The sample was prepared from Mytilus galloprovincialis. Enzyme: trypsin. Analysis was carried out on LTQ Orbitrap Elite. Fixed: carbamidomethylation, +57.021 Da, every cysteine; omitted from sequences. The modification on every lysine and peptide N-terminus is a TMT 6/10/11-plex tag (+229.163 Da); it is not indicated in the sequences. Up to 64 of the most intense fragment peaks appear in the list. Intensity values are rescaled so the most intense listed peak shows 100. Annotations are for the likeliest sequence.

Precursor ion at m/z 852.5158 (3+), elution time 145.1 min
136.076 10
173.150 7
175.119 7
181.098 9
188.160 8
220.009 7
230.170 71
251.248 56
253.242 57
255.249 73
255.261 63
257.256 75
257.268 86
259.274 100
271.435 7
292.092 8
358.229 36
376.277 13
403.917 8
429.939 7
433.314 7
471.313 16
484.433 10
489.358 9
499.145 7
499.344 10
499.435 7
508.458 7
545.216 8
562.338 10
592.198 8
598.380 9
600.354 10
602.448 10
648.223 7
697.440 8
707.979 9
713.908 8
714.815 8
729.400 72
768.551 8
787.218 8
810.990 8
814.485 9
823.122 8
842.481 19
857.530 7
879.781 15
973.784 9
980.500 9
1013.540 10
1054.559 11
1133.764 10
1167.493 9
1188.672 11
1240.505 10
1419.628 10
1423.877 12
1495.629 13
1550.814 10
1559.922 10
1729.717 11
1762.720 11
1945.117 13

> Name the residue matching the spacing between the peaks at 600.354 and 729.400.
Difference 129.046, in line with glutamate (E) (residue mass 129.043).

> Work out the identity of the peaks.
tag ion (230.170), b1 (358.229), y1 (376.277), b2 (471.313), y2 (489.358), b3 (600.354), y3 (602.448), y8++ (707.979), b4 (729.400), a5 (814.485), b5 (842.481), y11++ (857.530), b7 (1054.559)

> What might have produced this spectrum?
QLEEIPDSLQKDVILK (99%)